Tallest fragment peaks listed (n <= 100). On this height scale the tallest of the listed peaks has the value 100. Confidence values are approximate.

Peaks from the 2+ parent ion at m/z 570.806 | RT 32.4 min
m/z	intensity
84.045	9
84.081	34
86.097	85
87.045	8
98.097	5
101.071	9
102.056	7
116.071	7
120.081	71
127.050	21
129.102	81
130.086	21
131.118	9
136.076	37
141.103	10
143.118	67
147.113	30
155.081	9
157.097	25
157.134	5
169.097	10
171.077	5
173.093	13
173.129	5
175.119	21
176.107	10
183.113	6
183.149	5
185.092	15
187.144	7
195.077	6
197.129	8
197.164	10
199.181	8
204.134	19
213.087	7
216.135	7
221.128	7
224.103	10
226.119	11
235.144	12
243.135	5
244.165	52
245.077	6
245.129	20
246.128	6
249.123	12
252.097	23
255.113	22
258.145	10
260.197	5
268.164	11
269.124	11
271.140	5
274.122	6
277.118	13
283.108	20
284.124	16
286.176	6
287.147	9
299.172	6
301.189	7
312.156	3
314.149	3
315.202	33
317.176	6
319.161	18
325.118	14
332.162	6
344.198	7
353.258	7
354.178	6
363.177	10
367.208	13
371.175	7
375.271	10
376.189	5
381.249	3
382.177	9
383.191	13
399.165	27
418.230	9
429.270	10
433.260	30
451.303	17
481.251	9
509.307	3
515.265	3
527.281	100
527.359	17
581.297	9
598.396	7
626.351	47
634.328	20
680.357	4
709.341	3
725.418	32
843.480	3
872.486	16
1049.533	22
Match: [Carbamidomethyl]-NPFVVPDAPK
Probability correct: 0.40
Measured neutral mass: 1139.597 Da
Fragment annotation:
m/z 527.281: y_5
m/z 129.102: y_1-H2O
m/z 120.081: F immonium
m/z 244.165: y_2
m/z 626.351: y_6
m/z 84.081: K-NH3 immonium
m/z 315.202: y_3
m/z 725.418: y_7
m/z 147.113: y_1
m/z 399.165: b_3-NH3
m/z 252.097: b_2-NH3
m/z 130.086: y_1-NH3
m/z 284.124: int(PDA)
m/z 872.486: y_8
m/z 383.191: int(VPDA)
m/z 269.124: b_2
m/z 344.198: int(PFV)
m/z 515.265: b_4
m/z 312.156: int(VPD)

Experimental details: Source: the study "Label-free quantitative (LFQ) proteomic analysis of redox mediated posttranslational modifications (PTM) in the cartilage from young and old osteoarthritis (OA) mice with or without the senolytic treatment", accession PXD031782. The specimen is from Mus musculus. The study asks whether intra-articular senolytic treatment (UBX0101, a p53/MDM2 interaction inhibitor) changes oxidative post-translational modifications (advanced glycation and lipoxidation end products) and protein abundance in knee joint cartilage of young and aged mice with surgically induced osteoarthritis. Young (10 week) and aged (19 month) male mice received anterior cruciate ligament transection and then vehicle or UBX0101 injections, and cartilage proteins were analysed by label-free proteomics. The sample: strain: C57BL/6; material: knee joint cartilage; health: osteoarthritis (anterior cruciate ligament transection). Enzyme: trypsin. Instrument: Q Exactive HF.